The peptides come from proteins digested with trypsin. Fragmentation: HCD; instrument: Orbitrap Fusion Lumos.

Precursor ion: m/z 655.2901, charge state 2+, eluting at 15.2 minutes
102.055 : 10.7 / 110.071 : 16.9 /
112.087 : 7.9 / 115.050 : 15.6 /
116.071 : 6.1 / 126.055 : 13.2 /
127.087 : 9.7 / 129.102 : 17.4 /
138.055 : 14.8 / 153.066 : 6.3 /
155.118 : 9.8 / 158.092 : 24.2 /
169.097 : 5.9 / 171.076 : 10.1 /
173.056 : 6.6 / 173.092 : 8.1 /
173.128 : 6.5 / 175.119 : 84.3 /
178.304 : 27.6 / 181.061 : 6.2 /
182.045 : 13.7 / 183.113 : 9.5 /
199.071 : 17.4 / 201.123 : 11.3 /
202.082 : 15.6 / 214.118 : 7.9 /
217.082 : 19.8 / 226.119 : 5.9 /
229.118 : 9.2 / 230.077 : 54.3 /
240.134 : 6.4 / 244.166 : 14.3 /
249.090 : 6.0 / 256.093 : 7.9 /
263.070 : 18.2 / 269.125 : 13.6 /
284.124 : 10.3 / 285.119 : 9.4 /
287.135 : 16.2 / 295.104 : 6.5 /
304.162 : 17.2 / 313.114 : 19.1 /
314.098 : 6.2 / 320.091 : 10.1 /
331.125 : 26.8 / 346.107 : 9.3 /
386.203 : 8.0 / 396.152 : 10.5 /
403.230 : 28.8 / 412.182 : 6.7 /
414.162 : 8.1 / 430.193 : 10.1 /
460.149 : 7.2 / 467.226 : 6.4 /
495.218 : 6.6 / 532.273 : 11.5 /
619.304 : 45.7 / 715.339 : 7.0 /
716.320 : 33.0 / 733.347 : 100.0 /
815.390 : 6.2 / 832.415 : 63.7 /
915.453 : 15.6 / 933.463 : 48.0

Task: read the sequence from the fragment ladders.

The 2+ precursor at m/z 655.2901 corresponds to a neutral mass of 1308.566 Da.

y ions, from the C-terminus, starting at water plus a proton (19.018):
y1 175.119: +156.101 = R
y2 304.162: +129.043 = E
y3 403.230: +99.068 = V
y4 532.273: +129.043 = E
y5 619.304: +87.031 = S
y6 733.347: +114.043 = N
y7 832.415: +99.068 = V
y8 933.463: +101.048 = T
Delta mass, final y ion to intact peptide (MH+): 376.11 = a gap (residues unknown)

With a proton (1.007) as the starting point, the b ladder from the N-terminus reads:
b? 115.050: +114.043 = tentatively N, or G + G
b? 230.077: +115.027 = D

Given the precursor mass, the b ion at 230.077 and the y ion at 933.463 break bonds that are 147.04 apart: M(+15.99)

Result: {114.043}DM(+15.99)TVNSEVER, incomplete where a mass is shown.

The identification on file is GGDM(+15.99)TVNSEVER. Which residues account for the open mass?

114.043 = GG (calculated 114.043)
Total: 1308.562 Da calculated, 1308.566 Da from the precursor.

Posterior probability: 99%
Assigned peaks: 175.119 y1, 304.162 y2, 403.230 y3, 532.273 y4, 619.304 y5, 733.347 y6, 832.415 y7, 933.463 y8, 115.050 b2, 230.077 b3, 158.092 y1-NH3, 287.135 y2-NH3, 386.203 y3-NH3, 715.339 y6-H2O, 716.320 y6-NH3, 815.390 y7-NH3, 915.453 y8-H2O, 313.114 b4-CH4SO, 414.162 b5-CH4SO, 460.149 b5-H2O, 202.082 a3, 173.056 int. GD, 173.128 int. TV-CO, 183.113 int. TV-H2O, 199.071 int. SE-H2O, 201.123 int. TV, 214.118 int. VN, 217.082 int. SE, 229.118 int. EV, 249.090 int. M(+15.99)T, 263.070 int. DM(+15.99), 320.091 int. GDM(+15.99), 331.125 int. NSE, 430.193 int. VNSE, 102.055 immonium E, 112.087 immonium R-NH3